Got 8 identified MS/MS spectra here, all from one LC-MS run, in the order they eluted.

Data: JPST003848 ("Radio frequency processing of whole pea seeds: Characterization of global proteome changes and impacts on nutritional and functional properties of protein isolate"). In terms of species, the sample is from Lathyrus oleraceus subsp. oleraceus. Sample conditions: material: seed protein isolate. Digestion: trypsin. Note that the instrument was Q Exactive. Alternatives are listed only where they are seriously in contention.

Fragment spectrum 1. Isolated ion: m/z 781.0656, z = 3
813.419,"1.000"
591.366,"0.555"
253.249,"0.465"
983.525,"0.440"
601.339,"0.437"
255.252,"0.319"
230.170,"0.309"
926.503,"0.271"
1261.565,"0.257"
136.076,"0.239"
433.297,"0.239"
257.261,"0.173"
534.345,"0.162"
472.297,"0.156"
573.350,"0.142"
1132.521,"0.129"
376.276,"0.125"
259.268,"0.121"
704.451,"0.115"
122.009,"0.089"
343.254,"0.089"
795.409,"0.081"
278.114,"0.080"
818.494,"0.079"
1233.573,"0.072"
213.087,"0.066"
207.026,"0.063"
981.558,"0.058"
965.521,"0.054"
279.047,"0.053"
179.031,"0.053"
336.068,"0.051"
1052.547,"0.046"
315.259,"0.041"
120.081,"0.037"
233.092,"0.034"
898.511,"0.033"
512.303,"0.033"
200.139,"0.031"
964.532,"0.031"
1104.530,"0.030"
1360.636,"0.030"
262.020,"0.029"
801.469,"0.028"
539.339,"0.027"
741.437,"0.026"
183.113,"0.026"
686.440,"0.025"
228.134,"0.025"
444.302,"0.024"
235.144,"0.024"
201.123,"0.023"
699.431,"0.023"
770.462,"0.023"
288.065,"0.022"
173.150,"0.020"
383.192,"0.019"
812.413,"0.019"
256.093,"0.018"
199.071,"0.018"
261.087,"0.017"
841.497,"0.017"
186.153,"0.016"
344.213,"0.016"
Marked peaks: y1 = 376.276, y2 = 433.297, y3 = 534.345, y4 = 591.366, y5 = 704.451, y6 = 818.494, y7 = 981.558, b1 = 343.254, b2 = 472.297, b3 = 601.339, b5 = 813.419, b6 = 926.503, b7 = 983.525, b8 = 1132.521, b9 = 1261.565, b10 = 1360.636, y5-H2O = 686.440, y5-NH3^2 = 344.213, y6-NH3 = 801.469, y7-NH3 = 964.532, b5-H2O = 795.409, b7-H2O = 965.521, a1 = 315.259, a2 = 444.302, a3 = 573.350, a6 = 898.511, a8 = 1104.530, a9 = 1233.573, int GC[+45.9877]-CO = 179.031, int NL-CO = 200.139, int GC[+45.9877] = 207.026, int PD = 213.087, int NL = 228.134, int YN = 278.114, int C[+45.9877]E = 279.047, int GC[+45.9877]E = 336.068, int PDIG = 383.192, immonium Y = 136.076, whole tag = 230.170
Best match: [+229.1629]-LEEPDIGC[+45.9877]EVYNLGTGK[+229.1629] (90%)
Protein: UDP-glucose 4-epimerase (KIW84_025439, A0A9D5BDK5) | Location: 295-311 | Observed mass: 2340.175 Da

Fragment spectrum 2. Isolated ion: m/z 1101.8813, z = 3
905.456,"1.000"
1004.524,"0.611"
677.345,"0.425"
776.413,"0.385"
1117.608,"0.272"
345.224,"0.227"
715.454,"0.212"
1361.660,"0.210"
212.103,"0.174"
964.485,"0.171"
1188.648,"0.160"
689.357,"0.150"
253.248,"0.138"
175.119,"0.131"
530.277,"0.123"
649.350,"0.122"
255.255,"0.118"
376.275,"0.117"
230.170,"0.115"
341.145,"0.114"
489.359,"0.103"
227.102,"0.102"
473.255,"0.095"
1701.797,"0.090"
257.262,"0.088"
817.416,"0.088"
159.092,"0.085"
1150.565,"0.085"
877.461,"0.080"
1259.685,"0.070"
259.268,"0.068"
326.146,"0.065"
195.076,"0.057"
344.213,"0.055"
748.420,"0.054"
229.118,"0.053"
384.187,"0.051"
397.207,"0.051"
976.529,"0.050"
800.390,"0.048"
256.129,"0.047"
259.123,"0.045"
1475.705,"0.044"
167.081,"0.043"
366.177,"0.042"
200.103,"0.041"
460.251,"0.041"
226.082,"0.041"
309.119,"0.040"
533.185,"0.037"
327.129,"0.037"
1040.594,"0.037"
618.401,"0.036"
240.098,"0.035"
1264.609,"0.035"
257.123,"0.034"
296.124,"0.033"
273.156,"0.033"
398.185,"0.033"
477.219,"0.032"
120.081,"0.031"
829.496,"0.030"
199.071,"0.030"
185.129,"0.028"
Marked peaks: y1 = 175.119, y3 = 345.224, y4 = 460.251, y7 = 689.357, y8 = 817.416, y9 = 964.485, y10 = 1150.565, y11 = 1264.609, y12 = 1361.660, y13 = 1475.705, y15 = 1701.797, b1 = 344.213, b2 = 473.255, b3 = 530.277, b4 = 677.345, b5 = 776.413, b6 = 905.456, b7 = 1004.524, b8 = 1117.608, b9 = 1188.648, b10 = 1259.685, y8-NH3 = 800.390, a4 = 649.350, a5 = 748.420, a6 = 877.461, a7 = 976.529, int LA = 185.129, int AQ = 200.103, int NP = 212.103, int PE = 227.102, int VE = 229.118, int QQ = 257.123, int NPN = 326.146, int PEN = 341.145, int PNW = 398.185, immonium F = 120.081, immonium W = 159.092, whole tag = 230.170
Best match: [TMT6plex]-NEGFVEVLAAQQSPENPNWFQGTADAVR (99%)
PTMs: a TMT 6/10/11-plex tag on the N-terminus | Observed mass: 3302.622 Da

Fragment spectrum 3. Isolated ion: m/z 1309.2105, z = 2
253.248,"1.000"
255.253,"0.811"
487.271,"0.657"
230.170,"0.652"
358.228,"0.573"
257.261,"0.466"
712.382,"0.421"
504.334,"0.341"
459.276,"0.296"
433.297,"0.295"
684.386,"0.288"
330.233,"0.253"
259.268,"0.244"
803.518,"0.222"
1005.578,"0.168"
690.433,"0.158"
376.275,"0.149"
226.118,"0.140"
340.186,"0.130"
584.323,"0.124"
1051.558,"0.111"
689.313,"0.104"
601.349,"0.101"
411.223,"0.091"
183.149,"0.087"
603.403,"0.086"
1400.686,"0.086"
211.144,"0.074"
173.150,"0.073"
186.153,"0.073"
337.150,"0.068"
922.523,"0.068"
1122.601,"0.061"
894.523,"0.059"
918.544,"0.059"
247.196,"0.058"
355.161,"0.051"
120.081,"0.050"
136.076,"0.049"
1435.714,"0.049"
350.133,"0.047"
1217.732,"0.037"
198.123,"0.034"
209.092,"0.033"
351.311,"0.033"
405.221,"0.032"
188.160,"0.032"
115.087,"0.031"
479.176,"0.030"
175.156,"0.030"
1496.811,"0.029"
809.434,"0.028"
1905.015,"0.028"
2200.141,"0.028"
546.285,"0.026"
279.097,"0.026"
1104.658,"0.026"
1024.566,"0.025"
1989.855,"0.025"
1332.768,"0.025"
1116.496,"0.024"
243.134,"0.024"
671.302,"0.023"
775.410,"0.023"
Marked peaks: y1 = 376.275, y2 = 433.297, y3 = 504.334, y4 = 603.403, y5 = 690.433, y6 = 803.518, y7 = 918.544, y8 = 1005.578, y10 = 1217.732, y11 = 1332.768, b1 = 358.228, b2 = 487.271, b3 = 584.323, b4 = 712.382, b5 = 809.434, b6 = 922.523, b7 = 1051.558, b8 = 1122.601, b10 = 1400.686, a1 = 330.233, a2 = 459.276, a4 = 684.386, a6 = 894.523, int PL-CO = 183.149, int PQ-CO = 198.123, int PL = 211.144, int PQ = 226.118, int LE = 243.134, int YD = 279.097, int EPQ-H2O = 337.150, int PLE = 340.186, int AYD = 350.133, int EPQ = 355.161, int PLEA = 411.223, int EAYD = 479.176, int PLEAYD = 689.313, immonium Y = 136.076, whole tag = 230.170
Best match: [TMT6plex]-QEPQPLEAYDLVSDLSVAGK[TMT6plex] (99%)
PTMs: a TMT 6/10/11-plex tag on the N-terminus and a TMT 6/10/11-plex tag on K20 | Protein: Poly [ADP-ribose] polymerase (KIW84_074439, A0A9D4VTX5) | Location: 265-284 | Observed mass: 2616.406 Da

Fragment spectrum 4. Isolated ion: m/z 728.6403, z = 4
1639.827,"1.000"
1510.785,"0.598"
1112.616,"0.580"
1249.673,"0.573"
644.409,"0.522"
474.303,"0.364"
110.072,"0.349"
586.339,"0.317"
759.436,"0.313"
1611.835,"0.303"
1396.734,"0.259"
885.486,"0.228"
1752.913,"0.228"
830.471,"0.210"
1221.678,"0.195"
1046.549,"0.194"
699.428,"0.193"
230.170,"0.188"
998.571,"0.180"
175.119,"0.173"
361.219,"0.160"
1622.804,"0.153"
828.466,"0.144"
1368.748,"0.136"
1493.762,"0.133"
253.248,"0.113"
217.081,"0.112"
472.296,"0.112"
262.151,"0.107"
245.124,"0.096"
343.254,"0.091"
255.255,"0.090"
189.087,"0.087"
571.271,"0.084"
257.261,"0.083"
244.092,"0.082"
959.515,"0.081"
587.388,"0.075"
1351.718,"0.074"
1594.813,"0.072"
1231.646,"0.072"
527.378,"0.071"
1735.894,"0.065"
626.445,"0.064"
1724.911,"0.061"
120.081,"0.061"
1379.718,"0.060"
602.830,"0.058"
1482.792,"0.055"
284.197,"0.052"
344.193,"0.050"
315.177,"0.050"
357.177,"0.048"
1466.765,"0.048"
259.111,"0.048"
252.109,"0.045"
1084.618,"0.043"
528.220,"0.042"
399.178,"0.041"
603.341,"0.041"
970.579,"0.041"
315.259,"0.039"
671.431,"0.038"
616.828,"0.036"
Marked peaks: y1 = 175.119, y2 = 262.151, y3 = 361.219, y4 = 474.303, y5 = 587.388, y6 = 644.409, y7 = 759.436, y8 = 830.471, y9 = 959.515, y10 = 1046.549, b1 = 343.254, b2 = 472.296, b3 = 586.339, b4 = 699.428, b5 = 828.466, b6 = 885.486, b7 = 998.571, b8 = 1112.616, b9 = 1249.673, b10 = 1396.734, b11 = 1510.785, b12 = 1639.827, b13 = 1752.913, y2-NH3 = 245.124, y3-NH3 = 344.193, b9-NH3^2 = 616.828, b10-NH3 = 1379.718, b11-NH3 = 1493.762, b12-NH3 = 1622.804, b13-NH3 = 1735.894, a1 = 315.259, a4 = 671.431, a7 = 970.579, a8 = 1084.618, a9 = 1221.678, a10 = 1368.748, a11 = 1482.792, a12 = 1611.835, a13 = 1724.911, int SE-CO = 189.087, int SE = 217.081, int EN = 244.092, int NH = 252.109, int GII = 284.197, int ENI = 357.177, int NHF = 399.178, int HFNE = 528.220, immonium H = 110.072, immonium F = 120.081, whole tag = 230.170
Best match: [TMT6plex]-IENIEGLNHFNEILSEADGIIVSR (99%)
PTMs: a TMT 6/10/11-plex tag on the N-terminus | Protein: Pyruvate kinase (KIW84_064783, A0A9D5A6L6) | Location: 256-279 | Observed mass: 2910.532 Da

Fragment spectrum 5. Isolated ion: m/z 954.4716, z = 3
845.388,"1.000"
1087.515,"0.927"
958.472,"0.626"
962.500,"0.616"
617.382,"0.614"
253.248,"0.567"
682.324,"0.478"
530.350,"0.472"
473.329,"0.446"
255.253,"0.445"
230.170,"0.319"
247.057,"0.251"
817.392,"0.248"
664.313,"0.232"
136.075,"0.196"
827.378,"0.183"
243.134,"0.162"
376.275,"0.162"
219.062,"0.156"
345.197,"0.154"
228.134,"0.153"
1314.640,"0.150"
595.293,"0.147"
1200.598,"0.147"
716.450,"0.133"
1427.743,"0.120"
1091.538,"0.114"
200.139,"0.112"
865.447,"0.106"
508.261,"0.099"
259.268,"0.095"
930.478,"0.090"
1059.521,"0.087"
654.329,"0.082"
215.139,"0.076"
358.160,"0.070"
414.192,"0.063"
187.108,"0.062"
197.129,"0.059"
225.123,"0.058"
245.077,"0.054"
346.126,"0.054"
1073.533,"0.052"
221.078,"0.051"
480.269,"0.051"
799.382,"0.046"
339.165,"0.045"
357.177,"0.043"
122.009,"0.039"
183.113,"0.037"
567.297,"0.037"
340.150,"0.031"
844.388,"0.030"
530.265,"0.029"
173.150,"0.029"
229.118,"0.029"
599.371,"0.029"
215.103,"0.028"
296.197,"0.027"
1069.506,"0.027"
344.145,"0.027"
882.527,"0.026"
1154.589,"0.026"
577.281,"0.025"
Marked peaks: y1 = 376.275, y2 = 473.329, y3 = 530.350, y4 = 617.382, y5 = 716.450, y6 = 865.447, y7 = 962.500, y8 = 1091.538, b1 = 345.197, b2 = 508.261, b3 = 595.293, b4 = 682.324, b5 = 845.388, b6 = 958.472, b7 = 1087.515, b8 = 1200.598, b9 = 1314.640, y4-H2O = 599.371, y8-H2O = 1073.533, b3-H2O = 577.281, b4-H2O = 664.313, b5-H2O = 827.378, b7-H2O = 1069.506, a2 = 480.269, a3 = 567.297, a4 = 654.329, a5 = 817.392, a6 = 930.478, a7 = 1059.521, int VS = 187.108, int LN-CO = 200.139, int DV = 215.103, int LE-CO = 215.139, int PC[+45.9877]-CO = 219.062, int LE-H2O = 225.123, int LN = 228.134, int VE = 229.118, int LE = 243.134, int ED = 245.077, int PC[+45.9877] = 247.057, int ELN-H2O = 339.165, int LED-H2O = 340.150, int EDV = 344.145, int PC[+45.9877]V = 346.126, int ELN = 357.177, int LED = 358.160, immonium Y = 136.075, whole tag = 230.170
Best match: [+229.1629]-DYSSYLELNLEDVEPC[+45.9877]VSGPK[+229.1629] (90%)
Protein: Aconitate hydratase (KIW84_024425, A0A9D4YK54) | Location: 359-379 | Observed mass: 2860.393 Da

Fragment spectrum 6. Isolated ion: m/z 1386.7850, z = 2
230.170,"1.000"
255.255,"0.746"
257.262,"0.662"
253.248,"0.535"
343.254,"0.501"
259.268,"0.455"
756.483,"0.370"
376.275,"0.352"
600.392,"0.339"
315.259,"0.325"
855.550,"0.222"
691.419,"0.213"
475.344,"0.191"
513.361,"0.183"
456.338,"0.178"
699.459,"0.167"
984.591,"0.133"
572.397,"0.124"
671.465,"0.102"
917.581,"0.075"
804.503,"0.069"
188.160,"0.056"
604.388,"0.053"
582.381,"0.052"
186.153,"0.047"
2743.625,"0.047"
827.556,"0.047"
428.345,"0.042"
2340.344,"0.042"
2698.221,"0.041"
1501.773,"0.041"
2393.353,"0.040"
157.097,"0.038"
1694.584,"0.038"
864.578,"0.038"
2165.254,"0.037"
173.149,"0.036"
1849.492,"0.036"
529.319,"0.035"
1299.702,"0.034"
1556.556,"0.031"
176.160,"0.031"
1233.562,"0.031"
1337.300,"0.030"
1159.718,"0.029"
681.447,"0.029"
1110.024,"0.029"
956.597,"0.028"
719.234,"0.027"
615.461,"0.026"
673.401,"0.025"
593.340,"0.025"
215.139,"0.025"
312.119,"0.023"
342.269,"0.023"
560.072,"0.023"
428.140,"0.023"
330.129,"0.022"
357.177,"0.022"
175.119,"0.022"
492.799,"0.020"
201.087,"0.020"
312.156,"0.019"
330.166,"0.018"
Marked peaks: y1 = 376.275, y2 = 475.344, y3 = 604.388, y4 = 691.419, y5 = 804.503, y6 = 917.581, y8 = 1159.718, b1 = 343.254, b2 = 456.338, b3 = 513.361, b4 = 600.392, b5 = 699.459, b6 = 756.483, b7 = 855.550, b8 = 984.591, b11 = 1299.702, y4-H2O = 673.401, b4-H2O = 582.381, b5-H2O = 681.447, a1 = 315.259, a2 = 428.345, a4 = 572.397, a5 = 671.465, a7 = 827.556, a8 = 956.597, int VG = 157.097, int EA = 201.087, int EAE-H2O = 312.119, int LSE-H2O = 312.156, int EAE = 330.129, int LSE = 330.166, int NIE = 357.177, whole tag = 230.170
Best match: [TMT6plex]-ILGSVGVEAEDSNIELLLSEVK[TMT6plex] (99%)
PTMs: a TMT 6/10/11-plex tag on the N-terminus and a TMT 6/10/11-plex tag on K22 | Protein: Uncharacterized protein (KIW84_057178, A0A9D5AMG1) | Location: 26-47 | Observed mass: 2771.555 Da

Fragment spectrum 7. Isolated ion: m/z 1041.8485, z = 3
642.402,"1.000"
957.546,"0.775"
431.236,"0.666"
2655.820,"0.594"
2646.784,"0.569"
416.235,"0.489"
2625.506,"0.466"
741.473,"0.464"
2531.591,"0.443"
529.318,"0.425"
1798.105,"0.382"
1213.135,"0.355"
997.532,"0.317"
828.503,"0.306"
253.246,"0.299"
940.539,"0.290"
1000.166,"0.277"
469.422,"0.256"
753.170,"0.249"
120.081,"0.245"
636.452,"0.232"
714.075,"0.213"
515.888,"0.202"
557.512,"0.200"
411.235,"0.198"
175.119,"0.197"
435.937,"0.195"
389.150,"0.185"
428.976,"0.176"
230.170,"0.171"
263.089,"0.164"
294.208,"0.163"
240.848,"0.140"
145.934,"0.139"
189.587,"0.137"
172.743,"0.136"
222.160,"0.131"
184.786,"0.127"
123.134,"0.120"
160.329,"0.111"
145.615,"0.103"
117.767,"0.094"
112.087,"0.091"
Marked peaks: y1 = 175.119, y4 = 431.236, b2 = 416.235, b3 = 529.318, b4 = 642.402, b5 = 741.473, b6 = 828.503, b7 = 957.546, immonium R-NH3 = 112.087, immonium F = 120.081, whole tag = 230.170
Best match: [+229.1629]-ADILVSELLGSFGDNELSPEC[+45.9877]LDGAQR (90%)
Protein: Protein arginine N-methyltransferase (KIW84_050936, A0A9D4WIR2) | Location: 487-513 | Observed mass: 3122.524 Da

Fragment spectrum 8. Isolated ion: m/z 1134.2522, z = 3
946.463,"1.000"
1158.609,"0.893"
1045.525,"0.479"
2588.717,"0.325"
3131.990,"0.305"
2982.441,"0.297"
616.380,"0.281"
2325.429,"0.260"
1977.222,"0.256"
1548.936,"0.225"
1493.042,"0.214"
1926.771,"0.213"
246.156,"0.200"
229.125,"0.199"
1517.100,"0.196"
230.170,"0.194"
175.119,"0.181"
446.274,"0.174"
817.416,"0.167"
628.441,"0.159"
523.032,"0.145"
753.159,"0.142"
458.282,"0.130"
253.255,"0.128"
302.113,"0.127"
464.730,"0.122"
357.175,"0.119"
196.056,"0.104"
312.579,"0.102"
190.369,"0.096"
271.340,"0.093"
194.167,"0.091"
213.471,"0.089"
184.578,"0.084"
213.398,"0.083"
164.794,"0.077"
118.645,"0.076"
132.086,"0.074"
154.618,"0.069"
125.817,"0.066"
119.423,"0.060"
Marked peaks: y1 = 175.119, y2 = 246.156, y4 = 446.274, y6 = 616.380, b2 = 458.282, b5 = 817.416, b6 = 946.463, b7 = 1045.525, b8 = 1158.609, int WD = 302.113, whole tag = 230.170
Best match: [TMT6plex]-IDEETEVLVLASDGLWDVVQNDDAVSIAR (90%)
PTMs: a TMT 6/10/11-plex tag on the N-terminus | Protein: protein-serine/threonine phosphatase (KIW84_052420, A0A9D4WQ20) | Location: 282-310 | Observed mass: 3399.735 Da